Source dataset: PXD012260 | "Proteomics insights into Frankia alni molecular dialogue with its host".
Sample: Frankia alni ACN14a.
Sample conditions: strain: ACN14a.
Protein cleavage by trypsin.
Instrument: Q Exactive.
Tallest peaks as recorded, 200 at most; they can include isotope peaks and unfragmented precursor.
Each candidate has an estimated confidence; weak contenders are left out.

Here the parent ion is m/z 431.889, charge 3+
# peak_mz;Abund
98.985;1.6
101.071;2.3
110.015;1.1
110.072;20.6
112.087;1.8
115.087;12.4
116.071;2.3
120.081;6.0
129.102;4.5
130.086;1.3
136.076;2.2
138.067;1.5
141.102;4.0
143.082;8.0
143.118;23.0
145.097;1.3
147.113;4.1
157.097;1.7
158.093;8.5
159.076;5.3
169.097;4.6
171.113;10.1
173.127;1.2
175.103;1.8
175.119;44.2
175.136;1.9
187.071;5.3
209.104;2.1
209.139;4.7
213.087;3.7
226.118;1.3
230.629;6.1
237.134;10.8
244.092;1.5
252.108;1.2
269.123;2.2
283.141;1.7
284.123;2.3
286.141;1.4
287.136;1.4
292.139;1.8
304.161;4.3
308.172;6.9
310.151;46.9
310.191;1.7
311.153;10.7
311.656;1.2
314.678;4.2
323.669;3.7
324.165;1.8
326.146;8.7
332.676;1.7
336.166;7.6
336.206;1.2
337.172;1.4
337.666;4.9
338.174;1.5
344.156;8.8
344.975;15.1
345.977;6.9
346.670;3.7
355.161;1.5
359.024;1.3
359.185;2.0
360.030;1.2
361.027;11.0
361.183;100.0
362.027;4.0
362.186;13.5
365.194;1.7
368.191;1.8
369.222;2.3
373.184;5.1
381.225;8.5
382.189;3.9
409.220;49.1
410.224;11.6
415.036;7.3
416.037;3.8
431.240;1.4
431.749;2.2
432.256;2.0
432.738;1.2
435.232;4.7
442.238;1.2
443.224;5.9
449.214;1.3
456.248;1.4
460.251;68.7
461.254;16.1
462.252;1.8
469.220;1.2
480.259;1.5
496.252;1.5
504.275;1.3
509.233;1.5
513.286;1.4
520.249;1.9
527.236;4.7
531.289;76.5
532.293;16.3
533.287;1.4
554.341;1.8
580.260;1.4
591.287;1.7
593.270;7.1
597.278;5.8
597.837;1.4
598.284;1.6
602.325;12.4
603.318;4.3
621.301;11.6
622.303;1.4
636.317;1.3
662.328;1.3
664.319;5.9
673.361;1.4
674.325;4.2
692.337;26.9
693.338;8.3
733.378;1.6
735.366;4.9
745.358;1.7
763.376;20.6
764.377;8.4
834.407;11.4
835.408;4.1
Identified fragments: y1 +R at 175.119; y2 +E at 304.161; y3 +G at 361.183; y4 +V at 460.251; y4++ at 230.629; y5 +A at 531.289; y6 +A at 602.325; y7 +A at 673.361; y9++ +PD at 443.224; b3 +TAH at 310.151; b4 +V at 409.220; b6 +PD at 621.301; b7 +A at 692.337; b7++ at 346.670; b8 +A at 763.376; b8++ at 382.189; b9 +A at 834.407; y1-NH3 at 158.093; y2-NH3 at 287.136; y3-NH3 at 344.156; y4-H2O at 442.238; b3-H2O at 292.139; b7-H2O at 674.325; b7-H2O++ at 337.666; b8-H2O at 745.358; b8-H2O++ at 373.184; a2 at 145.097; a4 at 381.225; internal AA-CO at 115.087; internal VG-CO at 129.102; internal AA at 143.082; internal AV-CO at 143.118; internal VG at 157.097; internal DA-CO at 159.076; internal AV at 171.113; internal DA at 187.071; internal AH at 209.104; internal HV-CO at 209.139; internal PD at 213.087; internal HV at 237.134; internal PDA at 284.123; internal VGE at 286.141; internal AHV at 308.172; internal PDAA at 355.161; internal HVPD at 449.214; H immonium at 110.072; R-NH3 immonium at 112.087; b3 13C at 311.153; y3 13C at 362.186; b4 13C at 410.224; y4 13C at 461.254; y5 13C at 532.293; b6 13C at 622.303; b7 13C at 693.338; b8 13C at 764.377; b9 13C at 835.408
Likeliest peptide: TAHVPDAAAVGER (prob. 99%)
Mods: none
Molecular formula: C54H88N18O19
From protein: Dehydrogenase (FRAAL2449, Q0RMZ8)
Protein positions: 212-224
Protein's organism: Frankia alni
Stretches of unproven order: T1-H3, P5-D6